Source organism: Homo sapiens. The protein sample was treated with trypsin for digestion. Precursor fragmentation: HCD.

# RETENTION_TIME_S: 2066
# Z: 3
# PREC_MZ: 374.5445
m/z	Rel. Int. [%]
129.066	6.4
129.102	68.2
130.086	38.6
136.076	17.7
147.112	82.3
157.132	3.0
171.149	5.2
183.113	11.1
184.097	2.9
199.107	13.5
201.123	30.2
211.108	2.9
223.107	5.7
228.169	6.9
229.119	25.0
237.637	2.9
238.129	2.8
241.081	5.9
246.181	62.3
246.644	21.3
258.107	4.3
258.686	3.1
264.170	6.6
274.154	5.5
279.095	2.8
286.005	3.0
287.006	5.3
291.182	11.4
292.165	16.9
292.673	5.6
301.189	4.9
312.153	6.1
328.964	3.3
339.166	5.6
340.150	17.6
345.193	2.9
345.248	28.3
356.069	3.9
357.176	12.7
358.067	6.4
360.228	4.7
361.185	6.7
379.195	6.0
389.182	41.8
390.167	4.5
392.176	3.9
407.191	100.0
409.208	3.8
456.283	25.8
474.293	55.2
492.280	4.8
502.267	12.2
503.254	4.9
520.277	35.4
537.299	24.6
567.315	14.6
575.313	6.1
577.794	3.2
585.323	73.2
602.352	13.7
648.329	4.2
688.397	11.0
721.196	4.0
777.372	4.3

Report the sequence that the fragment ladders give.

Precursor m/z 374.5445, charge 3+, neutral mass 1120.612 Da.

The y ions, taken from the C-terminus, build up from water plus a proton (19.018):
y1 147.112: +128.094 = K
y2 246.181: +99.069 = V
y3 345.248: +99.067 = V
y4 474.293: +129.045 = E
y5 602.352: +128.059 = Q
From the last y ion up to MH+: 519.27 = a gap (residues unknown)

Starting from a proton (1.007), the b series reads from the N-terminus:
b2 292.165: +291.158 = a gap that may be K + Y (this step gives no order)
b3 407.191: +115.026 = maybe D
b4 520.277: +113.086 = L/I
b5 648.329: +128.052 = Q
b6 777.372: +129.043 = E
Step from the final b ion to the whole peptide (MH+ - H2O): 326.24 = a gap (residues unknown)

From these steps alone: [291.158 Da][115.026 Da]LQEVVK. Any L could be I.

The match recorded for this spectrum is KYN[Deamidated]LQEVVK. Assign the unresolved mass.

291.158: KY, 291.158 by calculation
115.026: N[Deamidated], 115.027 by calculation
Whole peptide: calculated 1120.613 Da, measured 1120.612.

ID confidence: confident, 99%
Ion assignments:
y1-H2O 129.102
y1-NH3 130.086
imm(Y) 136.076
y1 147.112
N[Deamidated]L-CO internal 201.123
y2-H2O 228.169
N[Deamidated]L internal 229.119
y2 246.181
QE internal 258.107
a2 264.170
b2-H2O 274.154
YN[Deamidated] internal 279.095
b2 292.165
y5-H2O++ 292.673
y3 345.248
N[Deamidated]LQ internal 357.176
a3 379.195
b3-H2O 389.182
b3-NH3 390.167
b3 407.191
y4-H2O 456.283
y4 474.293
a4 492.280
b4-H2O 502.267
b4-NH3 503.254
b4 520.277
y5-NH3 585.323
y5 602.352
b5 648.329
b6 777.372